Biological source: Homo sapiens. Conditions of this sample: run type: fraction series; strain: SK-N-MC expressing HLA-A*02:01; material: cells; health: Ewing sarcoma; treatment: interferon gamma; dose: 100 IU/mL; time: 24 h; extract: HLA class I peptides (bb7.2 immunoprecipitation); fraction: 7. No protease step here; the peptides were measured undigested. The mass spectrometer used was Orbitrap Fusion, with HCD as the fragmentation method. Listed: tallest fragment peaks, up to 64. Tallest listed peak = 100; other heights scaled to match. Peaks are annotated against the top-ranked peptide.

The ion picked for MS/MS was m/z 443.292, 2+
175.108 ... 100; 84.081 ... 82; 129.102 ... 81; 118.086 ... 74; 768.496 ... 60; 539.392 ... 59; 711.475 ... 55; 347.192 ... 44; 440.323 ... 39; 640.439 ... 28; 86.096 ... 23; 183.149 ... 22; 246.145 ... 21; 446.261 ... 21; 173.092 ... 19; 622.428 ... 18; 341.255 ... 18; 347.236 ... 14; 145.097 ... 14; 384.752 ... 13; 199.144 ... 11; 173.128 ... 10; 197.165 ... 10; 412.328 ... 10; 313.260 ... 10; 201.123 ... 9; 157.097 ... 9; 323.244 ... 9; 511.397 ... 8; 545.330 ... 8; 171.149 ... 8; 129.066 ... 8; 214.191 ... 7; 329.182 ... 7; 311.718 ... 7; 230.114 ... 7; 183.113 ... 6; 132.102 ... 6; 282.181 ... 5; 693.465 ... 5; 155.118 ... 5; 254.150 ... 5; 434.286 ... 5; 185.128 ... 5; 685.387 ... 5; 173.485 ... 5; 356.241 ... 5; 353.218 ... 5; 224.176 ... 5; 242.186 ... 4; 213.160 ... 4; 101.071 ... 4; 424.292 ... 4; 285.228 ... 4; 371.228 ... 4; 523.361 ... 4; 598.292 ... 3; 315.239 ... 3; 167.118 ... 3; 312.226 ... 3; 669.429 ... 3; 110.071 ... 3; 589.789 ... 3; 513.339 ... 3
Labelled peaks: 118.086 (y1 +V), 175.108 (y2 +G), 246.145 (y3 +A), 347.192 (y4 +T), 446.261 (y5 +V), 545.330 (y6 +V), 242.186 (b2 +KI), 341.255 (b3 +V), 440.323 (b4 +V), 539.392 (b5 +V), 640.439 (b6 +T), 711.475 (b7 +A), 356.241 (b7^2), 768.496 (b8 +G), 384.752 (b8^2), 157.097 (y2-H2O), 329.182 (y4-H2O), 224.176 (b2-H2O), 323.244 (b3-H2O), 622.428 (b6-H2O), 311.718 (b6-H2O^2), 693.465 (b7-H2O), 347.236 (b7-H2O^2), 214.191 (a2), 313.260 (a3), 412.328 (a4), 511.397 (a5), 434.286 (prec-H2O^2), 101.071 (int. AG-CO), 129.066 (int. AG), 145.097 (int. TA-CO), 171.149 (int. VV-CO), 173.092 (int. TA), 173.128 (int. VT-CO), 183.113 (int. VT-H2O), 199.144 (int. VV), 201.123 (int. VT), 213.160 (int. IV), 230.114 (int. TAG), 312.226 (int. IVV), 371.228 (int. VVTA), 84.081 (imm K-NH3), 86.096 (imm L/I)
Proposed sequence: KIVVVTAGV
How sure: 0.99
Modified residues: none
Protein match: L-lactate dehydrogenase B chain (LDHB, P07195)
Observed mass: 884.569 Da